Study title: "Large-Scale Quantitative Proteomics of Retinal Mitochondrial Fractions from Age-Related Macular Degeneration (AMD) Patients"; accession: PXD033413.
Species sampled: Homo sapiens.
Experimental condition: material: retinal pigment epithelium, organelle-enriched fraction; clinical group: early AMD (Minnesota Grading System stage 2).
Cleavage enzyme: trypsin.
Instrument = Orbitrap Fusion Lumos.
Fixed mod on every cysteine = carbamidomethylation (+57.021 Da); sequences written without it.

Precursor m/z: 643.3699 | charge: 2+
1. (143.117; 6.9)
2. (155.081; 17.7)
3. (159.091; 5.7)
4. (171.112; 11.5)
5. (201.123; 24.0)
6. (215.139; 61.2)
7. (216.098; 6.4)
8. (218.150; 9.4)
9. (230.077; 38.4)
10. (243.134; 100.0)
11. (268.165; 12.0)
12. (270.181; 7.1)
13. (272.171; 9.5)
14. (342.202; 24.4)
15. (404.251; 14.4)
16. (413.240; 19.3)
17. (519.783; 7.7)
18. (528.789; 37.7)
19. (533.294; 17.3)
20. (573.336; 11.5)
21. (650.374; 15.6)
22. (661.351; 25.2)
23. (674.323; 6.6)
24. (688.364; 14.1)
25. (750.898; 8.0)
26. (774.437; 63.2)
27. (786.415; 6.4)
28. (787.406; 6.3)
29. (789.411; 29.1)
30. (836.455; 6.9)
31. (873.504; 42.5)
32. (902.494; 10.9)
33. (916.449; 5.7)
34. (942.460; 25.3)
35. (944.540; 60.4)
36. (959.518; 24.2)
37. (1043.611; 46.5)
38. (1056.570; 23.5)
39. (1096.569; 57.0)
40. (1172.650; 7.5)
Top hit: LEVAVLQESVAK [0.99]
Calculated mass: 1284.7289 Da
Fragment ions: int(VA-28) (143.117), int(VA) (171.112), y2-17 (201.123), a2 (215.139), y2 (218.150), b2 (243.134), int(VAV) (270.181), b3 (342.202), y4 (404.251), b4 (413.240), y5 (533.294), y6 (661.351), y7 (774.437), y8 (873.504), y9 (944.540), y10 (1043.611), y11 (1172.650)
Further peaks fit a co-eluting peptide: DIPGLTDTTVPR (2+), giving y2 (272.171), y5 (573.336), y6 (688.364), y7 (789.411), y8 (902.494), y9 (959.518), y10 (1056.570)